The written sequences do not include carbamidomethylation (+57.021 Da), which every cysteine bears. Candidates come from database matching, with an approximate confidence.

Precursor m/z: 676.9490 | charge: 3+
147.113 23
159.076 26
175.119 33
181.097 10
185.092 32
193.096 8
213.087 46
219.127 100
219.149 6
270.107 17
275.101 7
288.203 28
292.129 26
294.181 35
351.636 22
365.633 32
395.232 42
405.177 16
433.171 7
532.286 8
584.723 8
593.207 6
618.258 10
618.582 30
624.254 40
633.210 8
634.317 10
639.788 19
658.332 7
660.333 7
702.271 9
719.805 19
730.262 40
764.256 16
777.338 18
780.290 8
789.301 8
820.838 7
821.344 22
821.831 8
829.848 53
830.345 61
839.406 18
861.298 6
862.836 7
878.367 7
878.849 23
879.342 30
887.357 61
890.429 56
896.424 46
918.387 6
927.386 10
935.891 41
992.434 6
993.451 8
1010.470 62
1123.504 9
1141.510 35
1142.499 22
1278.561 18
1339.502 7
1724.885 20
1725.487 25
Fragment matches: 147.113 y_1 | 294.181 y_2 | 395.232 y_3 | 532.286 y_4 | 839.406 y_7 | 896.424 y_8 | 1010.470 y_9 | 1141.510 y_10 | 1278.561 y_11 | 639.788 y_11 2+ | 719.805 y_12 2+ | 829.848 y_14 2+ | 887.357 y_15 2+ | 935.891 y_16 2+ | 159.076 b_2 | 658.332 y_6-H2O | 993.451 y_9-NH3 | 1123.504 y_10-H2O | 820.838 y_14-H2O 2+ | 878.849 y_15-NH3 2+ | 185.092 int(PD-CO) | 213.087 int(PD) | 270.107 int(PDG) | 433.171 int(PDGY) | 593.207 int(PDGYC) | 730.262 int(PDGYCH) | 830.345 y_14 2+ M+1
ID: GTPDGYCHMNGYGSHTFK
P(correct): 0.99
Mods: only the fixed ones
Elemental formula: C87H121N25O28S2
Calculated monoisotopic mass: 2027.8254 Da
Error: -0.1 ppm
Intensity explained: 53%
Bonds covered: 13 of 17
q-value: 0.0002
Source protein: Catalase (Cat, P17336)
Position in protein: 202-219
Precursor neutral mass: 2027.825 Da
Order not fixed by the main ion series: G1-T2, G5-Y6, Y12-S14

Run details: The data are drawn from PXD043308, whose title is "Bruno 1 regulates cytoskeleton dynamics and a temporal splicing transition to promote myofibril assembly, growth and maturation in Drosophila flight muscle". The sample was taken from Drosophila melanogaster. Sample conditions: material: flight muscle. The peptides come from proteins digested with trypsin. Precursors were fragmented using HCD; instrument: Q Exactive HF.